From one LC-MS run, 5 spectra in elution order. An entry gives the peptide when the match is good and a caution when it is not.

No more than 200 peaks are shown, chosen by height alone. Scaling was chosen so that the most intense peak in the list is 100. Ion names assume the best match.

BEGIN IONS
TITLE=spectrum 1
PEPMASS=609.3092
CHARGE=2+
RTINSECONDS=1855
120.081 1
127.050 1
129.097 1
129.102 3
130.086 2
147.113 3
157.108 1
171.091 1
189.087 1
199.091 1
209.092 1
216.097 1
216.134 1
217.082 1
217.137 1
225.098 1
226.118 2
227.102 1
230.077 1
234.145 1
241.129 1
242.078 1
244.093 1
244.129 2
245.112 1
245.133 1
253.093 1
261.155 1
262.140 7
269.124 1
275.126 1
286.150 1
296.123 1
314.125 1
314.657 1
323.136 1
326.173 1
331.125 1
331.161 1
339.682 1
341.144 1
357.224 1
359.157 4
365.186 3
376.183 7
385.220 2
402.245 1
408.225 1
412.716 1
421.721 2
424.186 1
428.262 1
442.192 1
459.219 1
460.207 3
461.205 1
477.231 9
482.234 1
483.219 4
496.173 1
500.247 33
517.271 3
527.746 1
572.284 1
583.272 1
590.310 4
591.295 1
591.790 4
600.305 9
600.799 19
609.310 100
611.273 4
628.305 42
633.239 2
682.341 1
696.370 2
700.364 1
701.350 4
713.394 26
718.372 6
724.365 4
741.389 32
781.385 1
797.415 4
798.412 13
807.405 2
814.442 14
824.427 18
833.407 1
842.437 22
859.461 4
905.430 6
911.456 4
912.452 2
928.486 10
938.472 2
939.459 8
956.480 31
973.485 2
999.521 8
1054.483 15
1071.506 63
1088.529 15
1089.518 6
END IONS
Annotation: 147.113 is y1, 262.140 is y2, 376.183 is y3, 477.231 is y4, 590.310 is y5, 718.372 is y6, 833.407 is y7, 286.150 is b2, 385.220 is b3, 500.247 is b4, 628.305 is b5, 314.657 is b5²⁺, 741.389 is b6, 842.437 is b7, 421.721 is b7²⁺, 956.480 is b8, 1071.506 is b9, 129.102 is y1-H2O, 130.086 is y1-NH3, 244.129 is y2-H2O, 245.112 is y2-NH3, 359.157 is y3-NH3, 459.219 is y4-H2O, 460.207 is y4-NH3, 700.364 is y6-H2O, 701.350 is y6-NH3, 269.124 is b2-NH3, 482.234 is b4-H2O, 483.219 is b4-NH3, 611.273 is b5-NH3, 724.365 is b6-NH3, 824.427 is b7-H2O, 412.716 is b7-H2O²⁺, 938.472 is b8-H2O, 939.459 is b8-NH3, 1054.483 is b9-NH3, 527.746 is b9-NH3²⁺, 357.224 is a3, 713.394 is a6, 814.442 is a7, 928.486 is a8, 600.305 is precursor-H2O²⁺, 600.799 is precursor-NH3²⁺, 609.310 is precursor²⁺, 216.097 is int(TN), 230.077 is int(ND), 244.093 is int(DQ), 331.125 is int(TND)
Match: RQ[Deamidated]VDQLTNDK (very strong)
Share of listed intensity explained: 83%
Observed mass: 1216.604 Da

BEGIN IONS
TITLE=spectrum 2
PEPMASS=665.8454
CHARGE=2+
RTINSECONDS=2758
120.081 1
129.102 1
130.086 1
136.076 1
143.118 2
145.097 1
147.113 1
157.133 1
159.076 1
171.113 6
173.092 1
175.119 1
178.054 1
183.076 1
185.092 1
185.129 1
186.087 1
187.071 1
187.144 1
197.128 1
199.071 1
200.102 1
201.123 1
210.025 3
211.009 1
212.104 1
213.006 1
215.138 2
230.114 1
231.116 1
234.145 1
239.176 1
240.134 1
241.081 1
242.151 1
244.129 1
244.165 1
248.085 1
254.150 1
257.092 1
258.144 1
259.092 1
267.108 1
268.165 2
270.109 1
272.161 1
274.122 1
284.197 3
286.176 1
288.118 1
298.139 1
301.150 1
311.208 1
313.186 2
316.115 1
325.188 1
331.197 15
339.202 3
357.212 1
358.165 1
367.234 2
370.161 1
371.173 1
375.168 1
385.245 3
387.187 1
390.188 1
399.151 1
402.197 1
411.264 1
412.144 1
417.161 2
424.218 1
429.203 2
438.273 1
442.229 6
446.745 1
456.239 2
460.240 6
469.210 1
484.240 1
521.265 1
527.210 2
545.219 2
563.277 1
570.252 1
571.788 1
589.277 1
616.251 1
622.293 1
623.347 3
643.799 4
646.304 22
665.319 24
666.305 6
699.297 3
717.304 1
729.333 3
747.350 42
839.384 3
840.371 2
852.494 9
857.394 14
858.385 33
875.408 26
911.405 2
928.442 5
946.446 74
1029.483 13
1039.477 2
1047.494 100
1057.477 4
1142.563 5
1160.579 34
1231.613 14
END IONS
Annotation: 147.113 is y1, 234.145 is y2, 331.197 is y3, 460.240 is y4, 589.277 is y5, 646.304 is y6, 747.350 is y7, 875.408 is y8, 946.446 is y9, 1047.494 is y10, 1160.579 is y11, 1231.613 is y12, 171.113 is b2, 284.197 is b3, 385.245 is b4, 129.102 is y1-H2O, 130.086 is y1-NH3, 313.186 is y3-H2O, 442.229 is y4-H2O, 857.394 is y8-H2O, 858.385 is y8-NH3, 429.203 is y8-H2O²⁺, 928.442 is y9-H2O, 1029.483 is y10-H2O, 1142.563 is y11-H2O, 571.788 is y11-H2O²⁺, 367.234 is b4-H2O, 438.273 is b5-H2O, 143.118 is a2, 145.097 is int(TA-CO), 157.133 is int(AL-CO), 159.076 is int(TG), 173.092 is int(TA), 185.092 is int(PS), 185.129 is int(AL), 187.071 is int(GE), 187.144 is int(LT-CO), 197.128 is int(LT-H2O), 200.102 is int(AQ), 212.104 is int(QT-H2O), 215.138 is int(LT), 230.114 is int(QT), 241.081 is int(EQ[Deamidated]-H2O), 259.092 is int(EQ[Deamidated]), 268.165 is int(ALT-H2O), 270.109 is int(TGE-H2O), 286.176 is int(ALT), 288.118 is int(TGE), 301.150 is int(TAQ), 316.115 is int(GEQ[Deamidated]), 357.212 is int(ALTA), 402.197 is int(TAQT), 417.161 is int(TGEQ[Deamidated])
Match: VALTAQTGEQ[Deamidated]PSK (very strong)
Share of listed intensity explained: 81%
Observed mass: 1329.676 Da

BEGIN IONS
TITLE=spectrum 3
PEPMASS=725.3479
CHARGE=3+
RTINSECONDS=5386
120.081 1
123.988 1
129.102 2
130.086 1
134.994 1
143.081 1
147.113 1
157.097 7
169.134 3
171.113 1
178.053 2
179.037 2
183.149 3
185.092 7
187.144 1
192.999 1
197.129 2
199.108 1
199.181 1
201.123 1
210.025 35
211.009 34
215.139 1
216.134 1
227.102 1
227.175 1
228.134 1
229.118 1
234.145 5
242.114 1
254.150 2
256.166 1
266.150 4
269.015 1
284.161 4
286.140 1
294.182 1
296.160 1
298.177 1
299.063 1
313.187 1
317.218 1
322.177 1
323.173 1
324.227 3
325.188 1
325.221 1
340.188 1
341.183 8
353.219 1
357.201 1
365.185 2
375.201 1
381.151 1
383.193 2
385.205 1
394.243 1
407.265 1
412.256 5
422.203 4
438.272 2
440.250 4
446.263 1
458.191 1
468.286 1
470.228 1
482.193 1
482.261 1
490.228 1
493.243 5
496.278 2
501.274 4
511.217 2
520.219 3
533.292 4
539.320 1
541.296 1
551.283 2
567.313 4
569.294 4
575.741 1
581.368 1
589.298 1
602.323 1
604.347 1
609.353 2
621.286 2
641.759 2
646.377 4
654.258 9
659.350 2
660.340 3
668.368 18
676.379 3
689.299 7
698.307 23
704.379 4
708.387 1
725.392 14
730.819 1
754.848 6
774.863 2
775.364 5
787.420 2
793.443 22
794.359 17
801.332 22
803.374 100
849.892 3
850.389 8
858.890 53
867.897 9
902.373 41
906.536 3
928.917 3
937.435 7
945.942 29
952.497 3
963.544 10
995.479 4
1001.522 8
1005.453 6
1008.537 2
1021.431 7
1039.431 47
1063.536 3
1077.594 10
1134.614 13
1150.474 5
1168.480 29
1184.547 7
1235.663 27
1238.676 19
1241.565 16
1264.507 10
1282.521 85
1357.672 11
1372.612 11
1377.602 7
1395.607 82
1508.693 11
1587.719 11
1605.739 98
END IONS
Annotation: none made
Match: no confident match
Observed mass: 2173.022 Da

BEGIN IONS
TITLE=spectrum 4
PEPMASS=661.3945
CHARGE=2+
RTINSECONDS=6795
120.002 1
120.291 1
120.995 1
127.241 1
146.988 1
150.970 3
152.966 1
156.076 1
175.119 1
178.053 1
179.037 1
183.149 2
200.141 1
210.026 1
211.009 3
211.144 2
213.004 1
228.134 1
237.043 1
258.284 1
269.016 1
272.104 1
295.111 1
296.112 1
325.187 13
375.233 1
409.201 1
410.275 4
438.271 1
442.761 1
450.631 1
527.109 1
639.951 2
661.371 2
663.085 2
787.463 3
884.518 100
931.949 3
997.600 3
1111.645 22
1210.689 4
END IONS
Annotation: 175.119 is y1, 375.233 is y3, 787.463 is y7, 884.518 is y8, 442.761 is y8²⁺, 997.600 is y9, 1111.645 is y10, 211.144 is b2, 325.187 is b3, 438.271 is b4, 183.149 is a2, 410.275 is a4, 200.141 is int(LN-CO), 228.134 is int(LN)
Match: PLNIPLLADVTR (strong)
Share of listed intensity explained: 84%
Observed mass: 1320.774 Da

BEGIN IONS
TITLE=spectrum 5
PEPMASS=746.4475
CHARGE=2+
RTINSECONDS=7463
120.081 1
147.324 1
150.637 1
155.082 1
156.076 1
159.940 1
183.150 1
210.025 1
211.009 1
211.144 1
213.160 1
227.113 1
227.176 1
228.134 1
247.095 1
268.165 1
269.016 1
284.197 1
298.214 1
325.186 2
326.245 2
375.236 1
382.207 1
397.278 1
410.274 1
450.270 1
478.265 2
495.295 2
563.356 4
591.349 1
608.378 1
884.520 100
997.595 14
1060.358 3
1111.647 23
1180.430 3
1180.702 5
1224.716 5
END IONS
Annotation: 375.236 is y3, 884.520 is y8, 997.595 is y9, 1111.647 is y10, 1224.716 is y11, 268.165 is b3, 495.295 is b5, 608.378 is b6, 478.265 is b5-NH3, 591.349 is b6-NH3, 155.082 is int(GP), 183.150 is int(PL-CO), 211.144 is int(PL), 227.176 is int(LL), 228.134 is int(LN), 298.214 is int(LLA), 325.186 is int(PLN), 382.207 is int(GPLN)
Match: LGPLNIPLLADVTR (strong)
Share of listed intensity explained: 86%
Observed mass: 1490.880 Da

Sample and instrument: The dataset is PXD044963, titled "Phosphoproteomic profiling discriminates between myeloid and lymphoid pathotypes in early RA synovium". Derived from Homo sapiens. The sample: material: synovial tissue biopsy; clinical group: rheumatoid arthritis, myeloid pathotype; treatment: none (treatment-naive); extract: total proteome. Digested with trypsin. MS instrument: Q Exactive.